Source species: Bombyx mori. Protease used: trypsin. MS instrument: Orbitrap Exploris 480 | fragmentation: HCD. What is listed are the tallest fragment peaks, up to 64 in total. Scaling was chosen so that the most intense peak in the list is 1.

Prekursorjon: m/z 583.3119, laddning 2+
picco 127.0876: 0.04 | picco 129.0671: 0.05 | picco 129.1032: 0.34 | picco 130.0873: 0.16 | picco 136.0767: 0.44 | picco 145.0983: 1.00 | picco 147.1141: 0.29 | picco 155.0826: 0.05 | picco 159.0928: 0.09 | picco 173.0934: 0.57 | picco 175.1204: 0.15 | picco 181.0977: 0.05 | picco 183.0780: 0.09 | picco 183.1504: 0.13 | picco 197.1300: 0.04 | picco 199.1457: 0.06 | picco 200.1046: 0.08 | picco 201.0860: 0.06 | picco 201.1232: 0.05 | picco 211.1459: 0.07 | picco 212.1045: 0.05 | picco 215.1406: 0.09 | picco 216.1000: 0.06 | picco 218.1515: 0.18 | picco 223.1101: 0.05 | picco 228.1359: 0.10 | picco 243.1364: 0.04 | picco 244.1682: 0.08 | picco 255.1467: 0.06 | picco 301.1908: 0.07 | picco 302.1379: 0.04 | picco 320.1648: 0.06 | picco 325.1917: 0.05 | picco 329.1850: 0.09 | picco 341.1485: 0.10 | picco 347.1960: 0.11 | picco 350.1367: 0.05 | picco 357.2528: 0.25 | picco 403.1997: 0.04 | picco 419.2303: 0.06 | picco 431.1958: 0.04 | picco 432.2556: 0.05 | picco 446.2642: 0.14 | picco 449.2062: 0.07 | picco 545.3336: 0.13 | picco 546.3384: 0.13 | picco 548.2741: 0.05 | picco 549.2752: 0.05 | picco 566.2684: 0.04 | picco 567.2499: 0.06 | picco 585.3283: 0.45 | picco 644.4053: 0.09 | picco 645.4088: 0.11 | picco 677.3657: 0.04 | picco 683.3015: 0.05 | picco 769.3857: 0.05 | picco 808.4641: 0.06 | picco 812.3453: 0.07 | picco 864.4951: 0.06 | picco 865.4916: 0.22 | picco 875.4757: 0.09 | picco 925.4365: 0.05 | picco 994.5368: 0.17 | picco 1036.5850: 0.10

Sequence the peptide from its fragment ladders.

The uncharged mass of the precursor at m/z 583.3119 (2+) is 1164.609 Da.

y series, reading in from the C-terminus, initial value water plus a proton (19.018):
y1 147.1141: +128.0963 = K
y2 218.1515: +71.0374 = A
y3 347.1960: +129.0445 = E
y4 446.2642: +99.0682 = V
y5 545.3336: +99.0694 = V
y6 644.4053: +99.0717 = V
y8 864.4951: +220.0898 = tentatively G + Y, order unknown
From the final y ion to the whole peptide (MH+): 301.12 = tentatively D + W, order unknown

The b-ion series, read from the N-terminus, with a start of 1.007 (one proton):
b2 173.0934: +172.0861 = tentatively A + T, order unknown
b3 302.1379: +129.0445 = E

Result: (172.0861 Da)E(220.0898 Da)VVVEAK, incomplete where a mass is shown.

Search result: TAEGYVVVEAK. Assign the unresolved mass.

- TA: calculated 172.085, observed 172.0861
- GY: calculated 220.085, observed 220.0898
Total: 1164.603 Da calculated, 1164.609 Da from the precursor.

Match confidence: almost certain, 99%
Peak annotations:
mz,ion
145.0983,a2
173.0934,b2
136.0767,Imm-Y
129.1032,y1-H2O
147.1141,y1
218.1515,y2
130.0873,y1-NH3
446.2642,y4
545.3336,y5
347.1960,y3
341.1485,b4-H2O
329.1850,y3-H2O
644.4053,y6
449.2062,int EGYV
419.2303,int GYVV
199.1457,int VV
864.4951,y8
320.1648,int GYV
201.1232,y2-NH3
350.1367,int EGY
155.0826,b2-H2O
302.1379,b3